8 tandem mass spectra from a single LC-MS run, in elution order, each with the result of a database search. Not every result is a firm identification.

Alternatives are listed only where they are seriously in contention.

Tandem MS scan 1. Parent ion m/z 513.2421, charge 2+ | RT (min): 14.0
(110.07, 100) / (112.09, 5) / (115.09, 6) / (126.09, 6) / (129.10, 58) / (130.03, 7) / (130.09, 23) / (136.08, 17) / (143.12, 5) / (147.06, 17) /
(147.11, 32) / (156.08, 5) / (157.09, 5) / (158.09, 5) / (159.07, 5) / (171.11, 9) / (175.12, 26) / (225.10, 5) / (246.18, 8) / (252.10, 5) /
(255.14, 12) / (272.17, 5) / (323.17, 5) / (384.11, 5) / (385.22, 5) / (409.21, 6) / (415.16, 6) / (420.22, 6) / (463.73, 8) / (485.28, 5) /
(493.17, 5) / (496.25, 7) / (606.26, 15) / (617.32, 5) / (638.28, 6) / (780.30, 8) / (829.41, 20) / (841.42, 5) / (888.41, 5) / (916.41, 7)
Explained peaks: 110.07 = immonium H | 129.10 = y1-18 | 130.09 = y1-17 | 147.11 = y1 | 225.10 = b2 | 246.18 = y2 | 420.22 = y3 | 493.17 = b5 | 606.26 = b6 | 780.30 = b7 | 888.41 = y8
Matches:
#1 HSD[-18.0106]GNLC[+71.0371]VK - long shot
Precursor neutral mass: 1024.470 Da

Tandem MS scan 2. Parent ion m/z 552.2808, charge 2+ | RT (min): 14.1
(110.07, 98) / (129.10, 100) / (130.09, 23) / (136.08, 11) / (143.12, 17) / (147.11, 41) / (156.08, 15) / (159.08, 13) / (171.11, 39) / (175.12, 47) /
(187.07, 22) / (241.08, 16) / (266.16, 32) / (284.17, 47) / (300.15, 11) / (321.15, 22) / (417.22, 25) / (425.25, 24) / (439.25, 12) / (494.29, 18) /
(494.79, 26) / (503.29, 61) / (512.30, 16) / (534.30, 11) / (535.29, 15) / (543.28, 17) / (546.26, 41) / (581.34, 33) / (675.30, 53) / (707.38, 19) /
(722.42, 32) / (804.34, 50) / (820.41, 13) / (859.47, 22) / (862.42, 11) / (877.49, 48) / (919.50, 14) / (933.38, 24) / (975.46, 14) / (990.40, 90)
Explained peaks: 110.07 = immonium H | 129.10 = y1-18 | 130.09 = y1-17 | 143.12 = int(GL-28) | 147.11 = y1 | 171.11 = int(GL) | 266.16 = y2-18 | 284.17 = y2 | 425.25 = b5-98 | 439.25 = y9-98^2 | 503.29 = precursor-98^2 | 543.28 = precursor-18^2 | 581.34 = y5 | 707.38 = y7-98 | 722.42 = b8-98 | 859.47 = b9-98 | 877.49 = y9-98 | 975.46 = y9
Matches:
#1 KGLGS[+79.9663]PTVHK - very likely
Molecular formula: C45H79N14O16P; Monoisotopic mass: 1102.5536 Da; Backbone bonds with an ion: 4 of 9; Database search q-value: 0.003; Precursor neutral mass: 1102.547 Da

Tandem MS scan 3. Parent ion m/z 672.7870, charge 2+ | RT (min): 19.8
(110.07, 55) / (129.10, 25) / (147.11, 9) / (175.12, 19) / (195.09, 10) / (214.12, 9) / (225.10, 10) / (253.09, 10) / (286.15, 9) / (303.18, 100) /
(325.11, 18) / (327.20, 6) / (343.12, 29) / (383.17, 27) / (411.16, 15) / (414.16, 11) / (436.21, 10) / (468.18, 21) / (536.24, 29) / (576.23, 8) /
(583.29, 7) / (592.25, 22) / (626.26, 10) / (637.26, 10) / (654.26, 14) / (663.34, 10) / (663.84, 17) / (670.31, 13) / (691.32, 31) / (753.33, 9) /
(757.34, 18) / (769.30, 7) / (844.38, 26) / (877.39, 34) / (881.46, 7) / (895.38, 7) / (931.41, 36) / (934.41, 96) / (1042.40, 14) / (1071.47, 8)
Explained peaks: 110.07 = immonium H | 175.12 = y1 | 195.09 = int(HG) | 225.10 = int(DH-28) | 253.09 = int(DH) | 286.15 = y2-17 | 303.18 = y2 | 383.17 = a4 | 411.16 = b4 | 468.18 = b5 | 536.24 = y8^2 | 592.25 = y4 | 626.26 = a6 | 637.26 = y10^2 | 654.26 = b6 | 691.32 = y5 | 753.33 = b7 | 877.39 = y6 | 934.41 = y7 | 1042.40 = b9 | 1071.47 = y8
Matches:
#1 ASDHGWVC[+71.0371]DQR - very likely
Precursor neutral mass: 1343.559 Da

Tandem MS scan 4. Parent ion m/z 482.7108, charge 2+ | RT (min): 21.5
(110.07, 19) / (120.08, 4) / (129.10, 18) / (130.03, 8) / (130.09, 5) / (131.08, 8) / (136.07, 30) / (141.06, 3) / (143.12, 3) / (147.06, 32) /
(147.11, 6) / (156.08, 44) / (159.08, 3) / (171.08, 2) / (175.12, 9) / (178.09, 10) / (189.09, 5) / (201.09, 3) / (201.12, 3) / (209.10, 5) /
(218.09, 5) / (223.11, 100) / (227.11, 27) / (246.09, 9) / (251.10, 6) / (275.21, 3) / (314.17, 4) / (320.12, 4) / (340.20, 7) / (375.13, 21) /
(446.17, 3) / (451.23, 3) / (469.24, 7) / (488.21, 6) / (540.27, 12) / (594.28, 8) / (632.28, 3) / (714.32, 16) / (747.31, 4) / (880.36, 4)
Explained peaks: 110.07 = immonium H | 136.07 = immonium Y | 156.08 = y1 | 201.09 = int(AE) | 209.10 = y2-18 | 218.09 = int(C[+71.0371]A-28) | 223.11 = a2 | 227.11 = y2 | 246.09 = int(C[+71.0371]A) | 251.10 = b2 | 314.17 = int(AEI) | 340.20 = y3 | 375.13 = int(C[+71.0371]AE) | 451.23 = y4-18 | 469.24 = y4 | 488.21 = int(C[+71.0371]AEI) | 540.27 = y5 | 714.32 = y6
Matches:
#1 SYC[+71.0371]AEIAH - very likely
Precursor neutral mass: 963.407 Da

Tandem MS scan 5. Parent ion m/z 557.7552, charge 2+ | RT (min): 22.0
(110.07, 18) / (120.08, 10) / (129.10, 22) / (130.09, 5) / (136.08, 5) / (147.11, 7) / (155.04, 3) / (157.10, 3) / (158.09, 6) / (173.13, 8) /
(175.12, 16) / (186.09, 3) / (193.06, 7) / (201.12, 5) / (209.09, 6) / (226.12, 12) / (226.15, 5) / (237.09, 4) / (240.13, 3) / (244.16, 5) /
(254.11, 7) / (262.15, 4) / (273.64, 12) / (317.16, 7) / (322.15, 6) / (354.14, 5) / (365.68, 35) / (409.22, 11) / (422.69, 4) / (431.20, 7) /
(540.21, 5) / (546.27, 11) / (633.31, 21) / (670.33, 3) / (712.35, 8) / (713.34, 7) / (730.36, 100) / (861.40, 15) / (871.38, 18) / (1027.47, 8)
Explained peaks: 110.07 = immonium H | 120.08 = immonium F | 129.10 = int(GV-28) | 155.04 = b2 | 157.10 = int(GV) | 158.09 = y1-17 | 175.12 = y1 | 226.12 = a3 | 237.09 = b3-17 | 254.11 = b3 | 262.15 = y2 | 317.16 = y5^2 | 322.15 = int(PSH) | 365.68 = y6^2 | 409.22 = y3 | 422.69 = y7-17^2 | 431.20 = y7^2 | 546.27 = y4 | 633.31 = y5 | 712.35 = y6-18 | 713.34 = y6-17 | 730.36 = y6 | 861.40 = y7
Matches:
#1 N[-17.0265]GVMPSHFSR - likely
Precursor neutral mass: 1113.496 Da

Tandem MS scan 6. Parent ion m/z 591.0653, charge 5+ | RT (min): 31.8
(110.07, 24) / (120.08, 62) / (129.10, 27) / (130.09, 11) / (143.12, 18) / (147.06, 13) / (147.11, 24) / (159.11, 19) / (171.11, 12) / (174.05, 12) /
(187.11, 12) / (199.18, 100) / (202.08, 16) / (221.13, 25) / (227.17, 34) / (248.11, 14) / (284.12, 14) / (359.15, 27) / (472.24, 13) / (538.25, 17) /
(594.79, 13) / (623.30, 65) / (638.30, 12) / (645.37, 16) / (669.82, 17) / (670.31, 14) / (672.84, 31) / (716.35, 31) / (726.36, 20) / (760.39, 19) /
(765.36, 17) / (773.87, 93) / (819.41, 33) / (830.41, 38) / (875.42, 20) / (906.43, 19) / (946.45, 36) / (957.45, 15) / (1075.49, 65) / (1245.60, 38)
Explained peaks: 110.07 = immonium H | 120.08 = immonium F | 129.10 = y1-18 | 130.09 = y1-17 | 147.11 = y1 | 202.08 = b2 | 638.30 = y16^3 | 669.82 = y11^2 | 726.36 = y12^2 | 765.36 = y6 | 819.41 = y14^2 | 906.43 = y15^2
Matches:
#1 SNW[+31.9898]EAGNTFTC[+71.0371]SVLHEGLHNHHTEK - long shot
Precursor neutral mass: 2950.290 Da

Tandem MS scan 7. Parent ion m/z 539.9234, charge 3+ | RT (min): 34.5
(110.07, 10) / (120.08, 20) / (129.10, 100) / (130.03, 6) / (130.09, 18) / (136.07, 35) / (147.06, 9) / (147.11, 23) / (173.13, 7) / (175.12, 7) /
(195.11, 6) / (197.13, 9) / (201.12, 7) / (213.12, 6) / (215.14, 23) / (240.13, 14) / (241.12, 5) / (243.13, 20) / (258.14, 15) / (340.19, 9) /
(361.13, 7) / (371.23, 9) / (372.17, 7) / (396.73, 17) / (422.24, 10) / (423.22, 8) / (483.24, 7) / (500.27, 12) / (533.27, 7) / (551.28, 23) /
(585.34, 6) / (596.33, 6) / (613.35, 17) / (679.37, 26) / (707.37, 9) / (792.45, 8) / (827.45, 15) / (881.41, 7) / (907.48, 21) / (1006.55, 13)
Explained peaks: 120.08 = immonium F | 129.10 = y1-18 | 130.09 = y1-17 | 136.07 = immonium Y | 147.11 = y1 | 258.14 = y2-18 | 361.13 = b4 | 423.22 = y3 | 707.37 = y6 | 881.41 = y7
Matches:
#1 SSGEIVYC[+71.0371]GQVFEK with an M+1 precursor - very likely
Precursor neutral mass: 1616.748 Da (M+1 peak)

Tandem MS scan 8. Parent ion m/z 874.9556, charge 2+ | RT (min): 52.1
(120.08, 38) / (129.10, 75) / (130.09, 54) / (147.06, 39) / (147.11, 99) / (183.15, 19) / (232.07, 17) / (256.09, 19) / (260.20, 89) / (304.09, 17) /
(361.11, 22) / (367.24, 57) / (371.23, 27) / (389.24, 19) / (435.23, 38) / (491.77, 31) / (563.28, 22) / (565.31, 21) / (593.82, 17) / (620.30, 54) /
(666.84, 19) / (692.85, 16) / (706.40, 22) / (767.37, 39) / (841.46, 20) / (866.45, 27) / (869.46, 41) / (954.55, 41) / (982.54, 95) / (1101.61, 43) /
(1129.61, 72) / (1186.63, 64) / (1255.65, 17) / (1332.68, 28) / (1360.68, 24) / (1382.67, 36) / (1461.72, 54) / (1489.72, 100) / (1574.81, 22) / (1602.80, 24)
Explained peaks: 120.08 = immonium F | 129.10 = y1-18 | 130.09 = y1-17 | 147.11 = y1 | 183.15 = a2 | 232.07 = int(GC[+71.0371]) | 260.20 = y2 | 304.09 = int(C[+71.0371]E) | 361.11 = int(GC[+71.0371]E) | 367.24 = b3 | 371.23 = y3-18 | 389.24 = y3 | 435.23 = b7^2 | 491.77 = b8^2 | 563.28 = y4 | 565.31 = b9^2 | 593.82 = b10^2 | 620.30 = y5 | 706.40 = b6 | 767.37 = y6 | 841.46 = a7 | 866.45 = precursor-17^2 | 869.46 = b7 | 954.55 = a8 | 982.54 = b8 | 1101.61 = a9 | 1129.61 = b9 | 1186.63 = b10 | 1332.68 = a11 | 1360.68 = b11 | 1382.67 = y11 | 1461.72 = a12 | 1489.72 = b12 | 1574.81 = a13 | 1602.80 = b13
Matches:
#1 PLRPQNYLFGC[+71.0371]ELK - very likely
Precursor neutral mass: 1747.897 Da

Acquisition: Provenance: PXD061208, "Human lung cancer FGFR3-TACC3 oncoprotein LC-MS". This sample is of Homo sapiens origin. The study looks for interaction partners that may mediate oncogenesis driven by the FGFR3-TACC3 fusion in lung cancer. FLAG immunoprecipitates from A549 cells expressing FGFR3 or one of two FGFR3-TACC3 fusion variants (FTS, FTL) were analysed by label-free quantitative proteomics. RIPA lysis, anti-FLAG M2 bead immunoprecipitation, FASP trypsin digestion; nanoLC (C18, 60 min gradient) on Orbitrap Exploris 480 with FAIMS (-40/-60 V), DDA HCD, label-free. Recorded for this sample: strain: A549; material: cell lysate immunoprecipitate; extract: anti-FLAG immunoprecipitation. Digestion was done with trypsin. Acquisition: HCD on Orbitrap Exploris 480.